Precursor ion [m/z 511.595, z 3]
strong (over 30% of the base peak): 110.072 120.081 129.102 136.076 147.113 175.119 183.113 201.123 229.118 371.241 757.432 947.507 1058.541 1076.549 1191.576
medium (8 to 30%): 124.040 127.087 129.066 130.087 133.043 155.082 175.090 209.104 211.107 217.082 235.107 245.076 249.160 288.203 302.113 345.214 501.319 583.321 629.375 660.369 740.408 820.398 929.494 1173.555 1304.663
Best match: EVLDEW(kyn)QQRPTK
Posterior probability: 90%
Modifications: oxidation to kynurenine on W6
Backbone bonds with an ion: 9 of 11
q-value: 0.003
Species: Spodoptera frugiperda
Neutral mass: 1531.763 Da
Stretches of unproven order: E1-V2, P10-T11
Assignments: 1191.576 y9, 201.123 a2, 129.102 y1-H2O, 947.507 y7, 1076.549 y8, 1058.541 y8-H2O, 757.432 y6, 147.113 y1, 229.118 b2, 1304.663 y10, 345.214 y3, 217.082 internal DE-CO, 130.087 y1-NH3, 629.375 y5, 245.076 internal DE, 501.319 y4, 929.494 y7-H2O, 740.408 y6-NH3, 211.107 b2-H2O

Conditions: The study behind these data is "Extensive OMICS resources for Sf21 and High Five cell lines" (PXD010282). Species listed for the study: Spodoptera frugiperda and Trichoplusia ni. Recorded for this sample: strain: Sf21; material: cells; extract: tryptic peptides, high pH reversed-phase prefractionated; method: MaxQuant Andromeda peak list, HCD FTMS. enzyme=trypsin. Fragment m/z values are singly charged equivalents where a charge could be assigned, and as recorded otherwise.